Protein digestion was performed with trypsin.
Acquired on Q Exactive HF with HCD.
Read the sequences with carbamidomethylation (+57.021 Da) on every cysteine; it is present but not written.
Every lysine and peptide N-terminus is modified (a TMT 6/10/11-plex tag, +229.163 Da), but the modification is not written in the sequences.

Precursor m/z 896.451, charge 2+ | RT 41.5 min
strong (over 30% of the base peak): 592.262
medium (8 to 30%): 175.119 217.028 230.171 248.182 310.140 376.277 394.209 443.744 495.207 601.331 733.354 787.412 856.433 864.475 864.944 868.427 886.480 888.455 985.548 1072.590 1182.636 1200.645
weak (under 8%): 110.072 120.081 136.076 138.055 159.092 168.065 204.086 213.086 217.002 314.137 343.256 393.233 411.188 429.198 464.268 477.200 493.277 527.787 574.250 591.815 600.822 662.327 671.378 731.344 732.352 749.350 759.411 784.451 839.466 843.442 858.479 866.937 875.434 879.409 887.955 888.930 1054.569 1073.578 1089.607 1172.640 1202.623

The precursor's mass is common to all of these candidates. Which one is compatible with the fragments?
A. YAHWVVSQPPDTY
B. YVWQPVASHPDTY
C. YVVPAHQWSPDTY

The answer is YAHWVVSQPPDTY, option A.

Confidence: almost certain
Fragment ions: imm(H) (110.072); imm(Y) (136.076); imm(W) (159.092); internal PD (213.086); intact tag (230.171); internal PPD (310.140); internal PDT (314.137); b1+ (393.233); internal PPDT (411.188); b2+ (464.268); y4-H2O+ (477.200); b6++ (493.277); y4+ (495.207); b7-H2O++ (527.787); y5-H2O+ (574.250); b8-H2O++ (591.815); y5+ (592.262); b8++ (600.822); b3+ (601.331); a4+ (759.411); b4+ (787.412); a5+ (858.479); b5+ (886.480); b6+ (985.548); b7-H2O+ (1054.569); b7+ (1072.590); a8+ (1172.640); b8-H2O+ (1182.636); b8+ (1200.645)